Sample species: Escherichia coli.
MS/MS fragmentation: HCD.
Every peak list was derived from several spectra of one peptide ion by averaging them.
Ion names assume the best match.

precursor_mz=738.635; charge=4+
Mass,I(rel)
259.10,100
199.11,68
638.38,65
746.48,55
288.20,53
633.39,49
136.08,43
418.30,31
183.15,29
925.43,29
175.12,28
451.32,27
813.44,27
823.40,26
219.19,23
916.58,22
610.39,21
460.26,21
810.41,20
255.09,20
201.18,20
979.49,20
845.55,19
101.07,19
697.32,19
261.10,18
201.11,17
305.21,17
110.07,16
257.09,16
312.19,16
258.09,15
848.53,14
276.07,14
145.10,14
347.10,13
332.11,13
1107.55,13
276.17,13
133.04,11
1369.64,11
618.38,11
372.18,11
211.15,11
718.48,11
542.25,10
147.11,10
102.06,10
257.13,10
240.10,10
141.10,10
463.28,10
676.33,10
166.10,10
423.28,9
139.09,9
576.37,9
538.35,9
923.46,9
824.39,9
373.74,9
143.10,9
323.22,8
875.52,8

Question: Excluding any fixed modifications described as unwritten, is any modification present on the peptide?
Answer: Yes. Present: an iTRAQ 8-plex tag on the N-terminus and carbamidomethylation on C9.

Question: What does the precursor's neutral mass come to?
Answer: 2950.511 Da, where the mass equals 4 times (m/z − 1.00728).

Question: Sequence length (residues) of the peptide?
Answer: A total of 25 residues.

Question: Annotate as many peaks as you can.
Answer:
| m/z | ion |
|---|---|
| 746.48 | b5 |
| 288.20 | y2 |
| 633.39 | b4 |
| 175.12 | y1 |
| 823.40 | y7 |
| 916.58 | b7 |
| 460.26 | y4 |
| 979.49 | y9 |
| 845.55 | b6 |
| 101.07 | Q immonium |
| 305.21 | intact tag |
| 347.10 | int(C(+57.02)DA) |
| 1107.55 | y10 |
| 133.04 | C(cam) immonium |
| 718.48 | a5 |
| 463.28 | b2 |
| 676.33 | y6 |
| 576.37 | b3 |
| 824.39 | y7 isotope |

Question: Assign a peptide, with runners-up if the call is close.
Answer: (+304.21)-TGLGLVAVC(+57.02)DAQQQVQGVFTDGDLR [very high, 99%]

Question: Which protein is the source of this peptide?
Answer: Arabinose 5-phosphate isomerase GutQ (gutQ, P17115), residues 228 to 252.

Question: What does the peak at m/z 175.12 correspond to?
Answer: m/z 175.12 represents y1, namely the last residue (R), charge 1+.